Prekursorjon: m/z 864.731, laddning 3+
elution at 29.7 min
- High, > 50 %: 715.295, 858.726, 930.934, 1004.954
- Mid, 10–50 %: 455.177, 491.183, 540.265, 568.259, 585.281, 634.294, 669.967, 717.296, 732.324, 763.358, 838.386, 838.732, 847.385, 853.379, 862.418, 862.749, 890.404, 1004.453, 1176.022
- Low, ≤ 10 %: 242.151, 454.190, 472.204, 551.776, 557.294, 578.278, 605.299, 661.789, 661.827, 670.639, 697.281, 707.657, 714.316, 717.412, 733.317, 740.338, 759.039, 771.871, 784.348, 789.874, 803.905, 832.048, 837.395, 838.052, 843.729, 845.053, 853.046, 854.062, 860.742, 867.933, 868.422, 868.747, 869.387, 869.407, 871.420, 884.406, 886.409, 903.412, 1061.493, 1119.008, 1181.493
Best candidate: QLDDIM[Oxidation]PANVNTEMSNHYNITR
Match probability: 0.90
Mods: oxidation on M6
Calculated mass: 2591.1744 Da
Matched intensity: 55%
Backbone bonds with an ion: 7 of 21
Precursor neutral mass: 2591.171 Da
Residues whose order the peaks leave open: Q1-L2, P7-N9, N11-E13, M14-R22
Peak labels:
- y_16^2, 930.934
- precursor-H2O^3, 858.726
- b_6-NH3, 715.295
- y_17^2 isotope, 1004.954
- y_9^2, 568.259
- y_17^2, 1004.453
- b_6, 732.324
- b_4-NH3, 455.177
- y_20^2, 1176.022
- b_5, 585.281
- y_14-NH3^2, 838.386
- int(DDIM[Oxidation]), 491.183
- y_13^2, 789.874
- b_4-H2O, 454.190
- a_5, 557.294
- y_20^3, 784.348
- y_12^2, 740.338
- b_6-H2O, 714.316
- b_4, 472.204
- b_2, 242.151

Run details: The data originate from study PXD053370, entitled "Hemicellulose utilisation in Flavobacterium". The sample is from Flavobacterium sp. F52. The sample: strain: DSM2064 (UW101); material: whole cells; medium: minimal A medium with xyloglucan. The protease here was trypsin. Instrument = Orbitrap Fusion.